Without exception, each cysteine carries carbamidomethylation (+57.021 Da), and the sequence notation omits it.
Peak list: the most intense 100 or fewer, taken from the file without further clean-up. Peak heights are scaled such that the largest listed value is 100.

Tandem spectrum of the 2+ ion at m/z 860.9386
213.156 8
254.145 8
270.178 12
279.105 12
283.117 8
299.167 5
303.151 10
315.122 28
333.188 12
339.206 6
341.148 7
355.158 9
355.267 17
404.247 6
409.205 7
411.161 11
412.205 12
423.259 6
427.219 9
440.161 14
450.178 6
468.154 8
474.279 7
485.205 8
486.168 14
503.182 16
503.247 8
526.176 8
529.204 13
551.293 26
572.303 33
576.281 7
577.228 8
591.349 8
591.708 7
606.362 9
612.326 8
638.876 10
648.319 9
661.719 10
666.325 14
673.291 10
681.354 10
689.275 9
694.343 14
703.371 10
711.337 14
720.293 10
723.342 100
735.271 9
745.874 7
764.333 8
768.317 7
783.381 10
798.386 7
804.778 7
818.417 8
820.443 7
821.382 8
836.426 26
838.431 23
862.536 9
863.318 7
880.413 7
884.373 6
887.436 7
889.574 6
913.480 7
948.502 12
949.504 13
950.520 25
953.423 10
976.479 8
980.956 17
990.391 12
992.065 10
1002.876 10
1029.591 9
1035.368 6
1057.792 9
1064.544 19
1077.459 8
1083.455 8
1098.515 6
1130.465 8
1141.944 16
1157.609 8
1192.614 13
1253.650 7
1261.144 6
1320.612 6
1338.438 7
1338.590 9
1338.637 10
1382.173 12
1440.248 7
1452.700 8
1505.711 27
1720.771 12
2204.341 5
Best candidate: VVALNCDLIGDAFWK [near certain, 99%]
Molecular formula: C79H121N19O22S | Theoretical neutral mass: 1719.8654 Da | Bonds covered: 9 of 14 | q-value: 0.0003 | Species: Mus musculus | Order taken from the database: V1-A3, N5-C6, A12-F13, W14-K15
Assigned peaks:
- 270.178: b3
- 299.167: internal-ALN
- 333.188: y2
- 551.293: y4
- 648.319: y5-H2O
- 666.325: y5
- 723.342: y6
- 818.417: y7-H2O
- 836.426: y7
- 949.504: y8
- 1064.544: y9
- 1320.612: y11-H2O
- 1338.637: y11
- 1505.711: y13-NH3

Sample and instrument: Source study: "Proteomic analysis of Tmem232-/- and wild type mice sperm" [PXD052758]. The sample was prepared from Mus musculus. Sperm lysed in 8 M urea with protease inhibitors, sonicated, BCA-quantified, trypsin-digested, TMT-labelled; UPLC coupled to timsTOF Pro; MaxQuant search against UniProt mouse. Sample details: material: sperm from caudal epididymis; time: 8 weeks old; multiplexed genotypes: Tmem232 knockout and wild type. Enzyme: trypsin. What were the spectra measured on? timsTOF Pro. Note that fragments of known charge are reported as if singly charged.